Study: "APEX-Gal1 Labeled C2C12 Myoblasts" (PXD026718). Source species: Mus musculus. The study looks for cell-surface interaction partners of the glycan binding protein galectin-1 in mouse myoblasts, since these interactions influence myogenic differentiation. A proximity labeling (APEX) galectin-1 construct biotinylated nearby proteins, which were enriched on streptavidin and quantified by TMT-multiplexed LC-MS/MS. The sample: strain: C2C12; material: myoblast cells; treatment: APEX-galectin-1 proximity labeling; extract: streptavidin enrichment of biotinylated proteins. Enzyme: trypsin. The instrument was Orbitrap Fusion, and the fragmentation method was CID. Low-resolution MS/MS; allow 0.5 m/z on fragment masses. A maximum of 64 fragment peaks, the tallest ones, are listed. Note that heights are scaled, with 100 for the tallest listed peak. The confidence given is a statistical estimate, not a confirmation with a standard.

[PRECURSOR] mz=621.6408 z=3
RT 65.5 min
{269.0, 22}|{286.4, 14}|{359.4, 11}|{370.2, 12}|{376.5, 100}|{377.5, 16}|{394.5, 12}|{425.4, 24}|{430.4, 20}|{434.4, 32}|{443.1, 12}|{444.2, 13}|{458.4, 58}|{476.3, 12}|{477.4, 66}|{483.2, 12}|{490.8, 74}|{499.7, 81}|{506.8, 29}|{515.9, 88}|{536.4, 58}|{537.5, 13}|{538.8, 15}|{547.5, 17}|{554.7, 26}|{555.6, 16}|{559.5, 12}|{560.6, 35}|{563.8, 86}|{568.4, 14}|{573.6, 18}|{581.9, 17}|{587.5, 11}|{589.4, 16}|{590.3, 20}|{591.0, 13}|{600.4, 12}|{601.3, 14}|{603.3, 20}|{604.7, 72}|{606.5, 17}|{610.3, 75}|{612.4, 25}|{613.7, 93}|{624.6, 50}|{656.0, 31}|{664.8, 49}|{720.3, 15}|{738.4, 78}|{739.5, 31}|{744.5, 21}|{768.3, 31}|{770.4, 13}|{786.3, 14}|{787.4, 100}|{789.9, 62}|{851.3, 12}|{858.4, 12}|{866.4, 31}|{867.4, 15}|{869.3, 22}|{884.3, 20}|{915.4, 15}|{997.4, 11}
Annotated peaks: b2 = 286.4 | y1-NH3 = 359.4 | y1 = 376.5 | y1 iso1 = 377.5 | b7++ = 443.1 | b8++ = 499.7 | y2 = 536.4 | y2 iso1 = 537.5 | y7++ = 547.5 | b11++ = 664.8 | y4-H2O = 720.3 | y4 = 738.4 | y4 iso1 = 739.5 | b12++ = 744.5 | b6 = 770.4 | y11++ = 789.9 | y5 = 866.4 | y5 iso1 = 867.4 | b7 = 884.3 | b8 = 997.4
First choice: ERPNC(+57.02)LNLQDSC(+57.02)K(+229.16) (prob. 99%)
PTMs: carbamidomethylation on C5, carbamidomethylation on C12 and a TMT 6/10/11-plex tag on K13; Error: +1.5 ppm; Share of listed intensity explained: 33%; Backbone bonds with an ion: 7 of 12; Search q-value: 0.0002; Observed mass: 1861.901 Da; Stretches of unproven order: E1-R2, P3-L6, D10-S11